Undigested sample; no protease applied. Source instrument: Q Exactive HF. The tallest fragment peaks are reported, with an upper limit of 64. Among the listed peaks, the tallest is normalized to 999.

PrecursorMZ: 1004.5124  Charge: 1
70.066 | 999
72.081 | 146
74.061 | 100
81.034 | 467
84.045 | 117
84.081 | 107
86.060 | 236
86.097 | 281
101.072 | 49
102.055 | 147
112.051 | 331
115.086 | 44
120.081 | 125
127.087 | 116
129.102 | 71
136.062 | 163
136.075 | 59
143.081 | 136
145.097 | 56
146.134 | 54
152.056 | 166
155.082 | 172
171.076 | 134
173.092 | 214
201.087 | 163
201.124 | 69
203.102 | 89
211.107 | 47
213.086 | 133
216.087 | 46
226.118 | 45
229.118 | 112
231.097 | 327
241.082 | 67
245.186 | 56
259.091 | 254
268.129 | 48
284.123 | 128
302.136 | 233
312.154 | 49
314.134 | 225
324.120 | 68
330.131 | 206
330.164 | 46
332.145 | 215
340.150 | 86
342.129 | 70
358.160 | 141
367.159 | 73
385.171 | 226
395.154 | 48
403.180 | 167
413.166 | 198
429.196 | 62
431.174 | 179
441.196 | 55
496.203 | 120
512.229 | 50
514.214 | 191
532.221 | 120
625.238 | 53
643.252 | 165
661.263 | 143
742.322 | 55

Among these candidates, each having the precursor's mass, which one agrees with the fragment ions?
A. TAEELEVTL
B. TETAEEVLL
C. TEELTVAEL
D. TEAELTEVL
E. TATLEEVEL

The peptide is TETAEEVLL (B).

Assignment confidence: 0.99
What each peak is: 245.19 (y2); 231.10 (b2); 332.15 (b3); 403.18 (b4); 532.22 (b5); 661.26 (b6); 385.17 (b4-H2O); 514.21 (b5-H2O); 643.25 (b6-H2O); 742.32 (b7-H2O); 74.06 (a1); 203.10 (a2); 284.12 (internal-ETA-H2O); 302.14 (internal-ETA); 330.13 (internal-AEE); 340.15 (internal-EEV-H2O); 358.16 (internal-EEV); 429.20 (internal-AEEV); 431.17 (internal-ETAE); 72.08 (imm V); 84.05 (imm E-H2O); 86.10 (imm L/I); 102.06 (imm E)